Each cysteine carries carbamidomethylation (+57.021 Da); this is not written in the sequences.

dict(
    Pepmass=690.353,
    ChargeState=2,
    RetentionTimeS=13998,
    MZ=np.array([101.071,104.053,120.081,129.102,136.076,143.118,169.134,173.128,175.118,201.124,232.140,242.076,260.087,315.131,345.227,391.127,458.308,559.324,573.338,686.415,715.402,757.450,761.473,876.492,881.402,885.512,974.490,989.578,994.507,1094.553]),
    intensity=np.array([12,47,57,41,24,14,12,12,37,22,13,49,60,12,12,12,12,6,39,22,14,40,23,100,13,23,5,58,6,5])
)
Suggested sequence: DSGMIDFLNVIR, probability 90%
Modified residues: none
Monoisotopic mass: 1378.6915 Da
Intensity explained: 55%
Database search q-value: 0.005
Protein's organism: Pseudomonas putida
Measured neutral mass: 1378.691 Da
Ion assignments: imm. M 104.05 | imm. F 120.08 | y1 175.12 | b3-H2O 242.08 | b3 260.09 | b4 391.13 | y6 761.47 | y7 876.49 | y8 989.58

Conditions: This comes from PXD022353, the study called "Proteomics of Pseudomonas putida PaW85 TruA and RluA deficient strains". The specimen is from Pseudomonas putida KT2440. Conditions of this sample: strain: PaW85 (KT2440 isogenic); material: whole cells; genotype: wild type; medium: M9 glucose + casamino acids; time: mid-log phase. Digested with trypsin. The peptides were measured on LTQ Orbitrap XL.